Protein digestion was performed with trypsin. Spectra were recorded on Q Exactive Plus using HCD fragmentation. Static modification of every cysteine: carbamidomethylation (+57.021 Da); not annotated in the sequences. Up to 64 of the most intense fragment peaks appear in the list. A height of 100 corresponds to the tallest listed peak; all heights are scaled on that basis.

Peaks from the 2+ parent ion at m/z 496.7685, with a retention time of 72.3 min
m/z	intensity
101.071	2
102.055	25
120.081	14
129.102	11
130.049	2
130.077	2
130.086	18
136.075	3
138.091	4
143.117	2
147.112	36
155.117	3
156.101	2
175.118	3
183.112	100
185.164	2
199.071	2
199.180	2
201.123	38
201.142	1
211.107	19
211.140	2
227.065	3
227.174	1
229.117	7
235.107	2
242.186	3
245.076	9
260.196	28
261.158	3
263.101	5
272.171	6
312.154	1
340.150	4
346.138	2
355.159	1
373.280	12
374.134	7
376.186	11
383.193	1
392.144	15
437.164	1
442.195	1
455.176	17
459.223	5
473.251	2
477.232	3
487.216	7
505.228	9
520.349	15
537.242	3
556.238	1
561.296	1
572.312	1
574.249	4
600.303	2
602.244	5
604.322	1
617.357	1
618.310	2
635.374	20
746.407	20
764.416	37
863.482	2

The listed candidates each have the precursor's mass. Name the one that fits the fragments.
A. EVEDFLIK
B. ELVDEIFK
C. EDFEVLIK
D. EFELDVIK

A, sequence EVEDFLIK.

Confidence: confident, 99%
Assignments:
* 147.112 = y1
* 260.196 = y2
* 373.280 = y3
* 520.349 = y4
* 635.374 = y5
* 764.416 = y6
* 863.482 = y7
* 229.117 = b2
* 129.102 = y1-H2O
* 130.086 = y1-NH3
* 242.186 = y2-H2O
* 617.357 = y5-H2O
* 746.407 = y6-H2O
* 211.107 = b2-H2O
* 340.150 = b3-H2O
* 455.176 = b4-H2O
* 602.244 = b5-H2O
* 102.055 = a1
* 201.123 = a2
* 199.180 = int(LI-CO)
* 227.065 = int(ED-H2O)
* 227.174 = int(LI)
* 235.107 = int(DF-CO)
* 245.076 = int(ED)
* 261.158 = int(FL)
* 263.101 = int(DF)
* 374.134 = int(EDF-H2O)
* 376.186 = int(DFL)
* 392.144 = int(EDF)
* 505.228 = int(EDFL)
* 120.081 = immonium F